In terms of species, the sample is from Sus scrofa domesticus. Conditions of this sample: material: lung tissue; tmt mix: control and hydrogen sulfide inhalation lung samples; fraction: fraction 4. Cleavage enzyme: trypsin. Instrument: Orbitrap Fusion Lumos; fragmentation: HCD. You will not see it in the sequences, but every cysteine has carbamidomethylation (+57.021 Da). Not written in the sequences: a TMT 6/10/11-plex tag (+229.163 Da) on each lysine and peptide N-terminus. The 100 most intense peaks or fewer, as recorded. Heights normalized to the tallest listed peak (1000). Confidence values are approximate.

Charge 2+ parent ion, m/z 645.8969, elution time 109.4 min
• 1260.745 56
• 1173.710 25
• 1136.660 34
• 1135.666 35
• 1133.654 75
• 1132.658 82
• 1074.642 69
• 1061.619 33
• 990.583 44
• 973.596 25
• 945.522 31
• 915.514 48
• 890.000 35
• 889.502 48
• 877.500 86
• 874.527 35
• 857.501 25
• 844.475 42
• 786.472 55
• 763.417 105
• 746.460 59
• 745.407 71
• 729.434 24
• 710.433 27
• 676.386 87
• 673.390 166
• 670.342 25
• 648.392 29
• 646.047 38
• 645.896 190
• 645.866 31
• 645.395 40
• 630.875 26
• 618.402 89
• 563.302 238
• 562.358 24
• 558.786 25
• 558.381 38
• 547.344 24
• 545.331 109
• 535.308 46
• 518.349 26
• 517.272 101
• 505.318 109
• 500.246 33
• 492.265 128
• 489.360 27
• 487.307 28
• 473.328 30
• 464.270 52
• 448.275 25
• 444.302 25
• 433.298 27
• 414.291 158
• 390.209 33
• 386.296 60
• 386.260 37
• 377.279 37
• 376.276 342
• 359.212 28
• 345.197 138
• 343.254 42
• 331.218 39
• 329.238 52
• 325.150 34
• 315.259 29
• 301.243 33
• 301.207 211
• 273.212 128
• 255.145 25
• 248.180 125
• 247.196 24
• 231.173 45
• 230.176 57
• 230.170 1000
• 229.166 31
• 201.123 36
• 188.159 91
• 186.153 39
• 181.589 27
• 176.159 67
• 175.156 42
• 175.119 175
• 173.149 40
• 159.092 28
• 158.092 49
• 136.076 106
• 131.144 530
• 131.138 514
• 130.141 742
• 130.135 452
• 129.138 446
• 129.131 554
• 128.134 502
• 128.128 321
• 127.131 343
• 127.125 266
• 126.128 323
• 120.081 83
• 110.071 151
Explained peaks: 126.13 reporter ion, 127.13 reporter ion, 127.13 reporter ion, 128.13 reporter ion, 128.13 reporter ion, 129.13 reporter ion, 129.14 reporter ion, 130.14 reporter ion, 130.14 reporter ion, 131.14 reporter ion, 131.14 reporter ion, 230.17 intact tag, 231.17 intact tag 13C, 273.21 a1, 301.21 b1, 376.28 y1, 377.28 y1 13C, 386.30 a2, 414.29 b2, 487.31 y2-H2O, 505.32 y2, 545.33 b3, 618.40 y3, 645.40 a4, 645.90 p++, 673.39 b4, 729.43 y4-NH3, 746.46 y4, 786.47 b5, 877.50 y5, 915.51 b6, 990.58 y6
Best match: ALMQLEK (99%)
Chemical formula: C52[13C]8H105N11[15N]2O15S; Theoretical neutral mass: 1289.7783 Da; Share of listed intensity explained: 69%; Protein match: MAU2 chromatid cohesion factor homolog (MAU2, A0A0B8RTH1); Taxon: Sus scrofa; Neutral mass: 1289.779 Da
Further peaks fit a co-eluting peptide: DFAISVTVKPSSAR, charge 3, m/z 646.05; its peaks: 175.12 y1, 492.27 b2, 517.27 y5, 563.30 b3, 676.39 b4, 763.42 b5, 874.53 y6, 973.60 y7, 1074.64 y8, 1173.71 y9, 1260.75 y10